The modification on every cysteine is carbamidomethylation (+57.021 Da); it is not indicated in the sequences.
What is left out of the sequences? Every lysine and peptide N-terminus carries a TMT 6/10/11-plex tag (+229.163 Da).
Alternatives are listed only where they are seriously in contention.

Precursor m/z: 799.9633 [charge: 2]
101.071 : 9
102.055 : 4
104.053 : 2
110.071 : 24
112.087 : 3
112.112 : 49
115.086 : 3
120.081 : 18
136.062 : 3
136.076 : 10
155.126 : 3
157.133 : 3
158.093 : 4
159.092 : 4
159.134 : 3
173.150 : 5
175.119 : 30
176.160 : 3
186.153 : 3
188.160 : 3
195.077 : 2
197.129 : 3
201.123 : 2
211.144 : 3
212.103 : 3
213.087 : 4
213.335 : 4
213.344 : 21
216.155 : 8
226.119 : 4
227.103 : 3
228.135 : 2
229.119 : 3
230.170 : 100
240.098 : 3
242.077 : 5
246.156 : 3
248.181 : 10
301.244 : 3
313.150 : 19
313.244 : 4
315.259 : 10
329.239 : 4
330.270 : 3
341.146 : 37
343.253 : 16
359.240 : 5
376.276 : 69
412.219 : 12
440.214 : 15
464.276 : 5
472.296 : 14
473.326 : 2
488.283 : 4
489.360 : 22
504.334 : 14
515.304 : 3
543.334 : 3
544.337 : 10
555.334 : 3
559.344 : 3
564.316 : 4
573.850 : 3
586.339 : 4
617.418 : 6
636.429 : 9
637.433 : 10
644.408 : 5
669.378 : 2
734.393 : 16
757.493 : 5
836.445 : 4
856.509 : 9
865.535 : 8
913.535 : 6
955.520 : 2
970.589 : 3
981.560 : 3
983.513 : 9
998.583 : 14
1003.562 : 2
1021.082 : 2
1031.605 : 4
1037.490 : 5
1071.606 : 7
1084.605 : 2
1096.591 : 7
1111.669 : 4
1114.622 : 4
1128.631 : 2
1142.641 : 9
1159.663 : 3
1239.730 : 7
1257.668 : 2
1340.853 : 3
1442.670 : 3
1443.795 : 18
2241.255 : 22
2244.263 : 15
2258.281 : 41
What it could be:
* IEFDTFIQK [0.98]
Error: -0.1 ppm
Bonds covered: 6 of 8
Source protein: Vesicle-trafficking protein SEC22b (SEC22B, O75396)
Species: Homo sapiens
Specificity: one end was not made by the enzyme
Identified fragments:
376.28: y(1)
504.33: y(2)
617.42: y(3)
865.54: y(5)
564.32: y(7)^2
343.25: b(1)
472.30: b(2)
734.39: b(4)
315.26: a(1)
101.07: Q immonium
102.06: E immonium
120.08: F immonium
230.17: intact tag

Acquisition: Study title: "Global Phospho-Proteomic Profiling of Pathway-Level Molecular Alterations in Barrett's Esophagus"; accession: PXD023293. Sampled organism(s): Homo sapiens. Sample details: material: esophageal biopsy; multiplexed: Barrett's esophagus, paired adjacent normal and non-Barrett's control biopsies. Digestion: trypsin. These spectra were measured on Q Exactive HF-X. Fragment m/z values are singly charged equivalents where a charge could be assigned, and as recorded otherwise.